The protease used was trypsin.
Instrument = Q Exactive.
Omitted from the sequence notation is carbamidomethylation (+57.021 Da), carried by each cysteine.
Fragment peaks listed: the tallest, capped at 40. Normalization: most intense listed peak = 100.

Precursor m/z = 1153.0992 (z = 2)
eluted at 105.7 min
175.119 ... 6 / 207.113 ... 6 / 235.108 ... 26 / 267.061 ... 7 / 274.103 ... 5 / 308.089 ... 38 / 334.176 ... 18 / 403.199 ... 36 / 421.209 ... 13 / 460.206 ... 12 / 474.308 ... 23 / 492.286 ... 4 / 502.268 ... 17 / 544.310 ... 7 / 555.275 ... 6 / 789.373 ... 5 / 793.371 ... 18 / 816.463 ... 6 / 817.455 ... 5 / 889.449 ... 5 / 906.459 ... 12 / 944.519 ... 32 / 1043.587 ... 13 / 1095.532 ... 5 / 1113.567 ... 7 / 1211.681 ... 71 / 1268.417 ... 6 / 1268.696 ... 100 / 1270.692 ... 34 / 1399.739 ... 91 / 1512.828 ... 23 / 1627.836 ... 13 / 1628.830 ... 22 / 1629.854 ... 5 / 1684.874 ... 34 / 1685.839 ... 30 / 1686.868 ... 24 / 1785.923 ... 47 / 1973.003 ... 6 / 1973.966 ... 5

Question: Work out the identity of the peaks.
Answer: y1 +R (175.119) | y4 +SLV (474.308) | y7 +NLD (816.463) | y8 +Q (944.519) | y9 +V (1043.587) | y11 +PA (1211.681) | y12 +G (1268.696) | y13 +M (1399.739) | y14 +I (1512.828) | y16 +GD (1684.874) | y17 +T (1785.923) | b2 +AY (235.108) | b3 +V (334.176) | b4 +S (421.209) | b8 (793.371) | b9 +I (906.459) | b4-H2O (403.199) | b5-H2O (502.268) | a2 (207.113) | internal TGD (274.103)

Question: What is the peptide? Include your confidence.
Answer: AYVSVTGDIMGPAVQNLDSLVR, probability 99%

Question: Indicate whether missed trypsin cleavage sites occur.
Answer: None were missed.

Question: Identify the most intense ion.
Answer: The signal at m/z 1268.696 is annotated y12: the last 12 residues (GPAVQNLDSLVR), charge 1+.

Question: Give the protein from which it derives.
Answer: TEP1-F (A0A4D5RH81, Ixodes scapularis), residues 989 to 1010; number of other genes with the same peptide: 2.